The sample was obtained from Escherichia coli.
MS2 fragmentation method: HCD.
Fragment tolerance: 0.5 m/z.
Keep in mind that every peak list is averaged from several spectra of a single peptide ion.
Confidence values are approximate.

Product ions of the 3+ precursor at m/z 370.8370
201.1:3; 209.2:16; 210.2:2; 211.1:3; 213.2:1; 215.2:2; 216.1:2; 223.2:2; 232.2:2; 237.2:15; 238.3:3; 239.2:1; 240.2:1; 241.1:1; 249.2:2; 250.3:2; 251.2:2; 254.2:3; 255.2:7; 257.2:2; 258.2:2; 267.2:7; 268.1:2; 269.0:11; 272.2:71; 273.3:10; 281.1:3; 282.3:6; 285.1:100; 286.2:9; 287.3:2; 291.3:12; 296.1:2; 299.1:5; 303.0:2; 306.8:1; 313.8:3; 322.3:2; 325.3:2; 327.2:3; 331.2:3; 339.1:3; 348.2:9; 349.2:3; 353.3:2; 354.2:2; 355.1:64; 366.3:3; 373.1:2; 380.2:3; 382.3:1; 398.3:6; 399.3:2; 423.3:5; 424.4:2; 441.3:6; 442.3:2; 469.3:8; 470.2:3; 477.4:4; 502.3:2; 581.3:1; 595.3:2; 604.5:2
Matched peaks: y2 272.2, y4 502.3, b2 237.2, b3 366.3, b4 423.3, b3-H2O 348.2, a2 209.2, b4 M+1 424.4
Suggested sequence: HVEGWDDPR
Confidence in the match: 95%
Elemental formula: C48H67N15O16; Theoretical neutral mass: 1109.4890 Da; Bonds covered: 5 of 8; Protein: Glutamine--tRNA ligase (glnS, P00962); Position in protein: 282-290; Taxon: Escherichia coli; Order not shown by the fragments: H1-V2, P8-R9